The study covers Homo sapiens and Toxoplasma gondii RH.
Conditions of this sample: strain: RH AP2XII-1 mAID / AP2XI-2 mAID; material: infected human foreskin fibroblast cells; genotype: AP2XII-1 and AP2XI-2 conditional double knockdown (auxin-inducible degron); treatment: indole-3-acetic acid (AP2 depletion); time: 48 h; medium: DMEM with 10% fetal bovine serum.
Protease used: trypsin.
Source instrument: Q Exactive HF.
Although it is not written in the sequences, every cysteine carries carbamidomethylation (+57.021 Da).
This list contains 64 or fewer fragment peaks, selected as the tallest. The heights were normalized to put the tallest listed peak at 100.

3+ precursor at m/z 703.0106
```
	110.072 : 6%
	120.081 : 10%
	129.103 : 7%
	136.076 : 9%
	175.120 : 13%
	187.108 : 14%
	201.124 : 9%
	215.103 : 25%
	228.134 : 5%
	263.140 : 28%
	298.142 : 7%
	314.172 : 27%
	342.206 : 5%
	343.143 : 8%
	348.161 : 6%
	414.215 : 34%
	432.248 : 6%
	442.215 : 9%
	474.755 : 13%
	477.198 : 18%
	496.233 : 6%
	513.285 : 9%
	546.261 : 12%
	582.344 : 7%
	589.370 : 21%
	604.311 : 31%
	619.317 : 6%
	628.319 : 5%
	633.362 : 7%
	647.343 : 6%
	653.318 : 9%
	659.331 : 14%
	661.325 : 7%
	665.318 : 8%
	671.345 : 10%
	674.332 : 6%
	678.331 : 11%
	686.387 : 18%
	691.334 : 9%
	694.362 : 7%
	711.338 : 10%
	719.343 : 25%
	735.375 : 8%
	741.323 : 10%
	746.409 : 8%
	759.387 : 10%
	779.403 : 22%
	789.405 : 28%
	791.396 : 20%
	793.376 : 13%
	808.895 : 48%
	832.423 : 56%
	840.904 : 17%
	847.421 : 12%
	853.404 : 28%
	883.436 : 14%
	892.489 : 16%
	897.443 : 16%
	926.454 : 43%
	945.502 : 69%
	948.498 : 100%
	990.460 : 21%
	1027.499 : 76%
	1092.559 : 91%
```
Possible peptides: {"DVVLPTYDITHSM(ox)LEAMR": "65%", "DVVLPTYDITHSMLEAM(ox)R": "30%"}
The fragments leave the site open.
Taxon: Homo sapiens; Precursor neutral mass: 2106.010 Da
Peaks accounted for for the leading candidate:
y1+ 175.120
y5+ 619.317
y7+ 853.404
y8+ 990.460
y9++ 546.261
y14++ 840.904
y15++ 897.443
b2+ 215.103
b3+ 314.172
b12++ 671.345
y7-CH4SO+ 789.405
y14-CH4SO++ 808.895
a2+ 187.108
immonium H 110.072
immonium Y 136.076